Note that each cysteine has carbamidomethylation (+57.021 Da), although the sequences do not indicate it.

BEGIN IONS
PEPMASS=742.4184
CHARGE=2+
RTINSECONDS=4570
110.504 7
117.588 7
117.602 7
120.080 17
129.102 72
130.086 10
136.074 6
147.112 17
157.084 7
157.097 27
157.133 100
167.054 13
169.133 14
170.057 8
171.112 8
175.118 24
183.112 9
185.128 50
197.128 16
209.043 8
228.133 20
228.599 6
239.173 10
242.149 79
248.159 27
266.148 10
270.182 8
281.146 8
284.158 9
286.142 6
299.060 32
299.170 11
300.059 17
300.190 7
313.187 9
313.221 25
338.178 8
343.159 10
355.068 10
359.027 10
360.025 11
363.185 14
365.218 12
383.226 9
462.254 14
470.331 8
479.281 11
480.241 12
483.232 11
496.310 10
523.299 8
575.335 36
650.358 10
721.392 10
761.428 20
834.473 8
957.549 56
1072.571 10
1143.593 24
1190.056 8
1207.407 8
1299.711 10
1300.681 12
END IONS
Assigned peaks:
129.102 → y1-H2O
130.086 → y1-NH3
147.112 → y1
157.097 → int. GV
157.133 → a2
169.133 → int. PV-CO
171.112 → int. IG
185.128 → b2
197.128 → int. PV
228.133 → int. GVA
242.149 → b3
248.159 → y2
266.148 → int. PVS-H2O
284.158 → int. PVS
300.190 → int. SVL
343.159 → int. GVAD
363.185 → y3
383.226 → int. PVSV
462.254 → y4
479.281 → y9^2
496.310 → int. PVSVL
575.335 → y5
650.358 → y13^2
761.428 → y7
957.549 → y9
1072.571 → y10
1299.711 → y13
Candidate sequences:
1. AIGVADPVSVLVDTK - confident
Mods: none
Chemical formula: C66H114N16O22
Monoisotopic mass: 1482.8294 Da
Precursor error: -4.8 ppm
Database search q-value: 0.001
Source protein: S-adenosylmethionine synthase (metK, A0A0K2G880)
Residues: 299-313
Order taken from the database: A1-I2, V4-A5, P7-V8, S9-V10

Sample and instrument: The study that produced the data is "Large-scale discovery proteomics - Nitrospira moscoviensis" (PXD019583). The material is from Nitrospira moscoviensis. Sample details: run type: fraction series; strain: M-1; genome: NZ_CP011801.1; material: cells; medium: NOB mineral salts medium with nitrite; setting: membrane bioreactor, steady state; extract: soluble protein fraction, high pH reversed-phase fractionated; fraction: high pH fraction 5. The digestion used trypsin. Mass spectrometer: Q Exactive.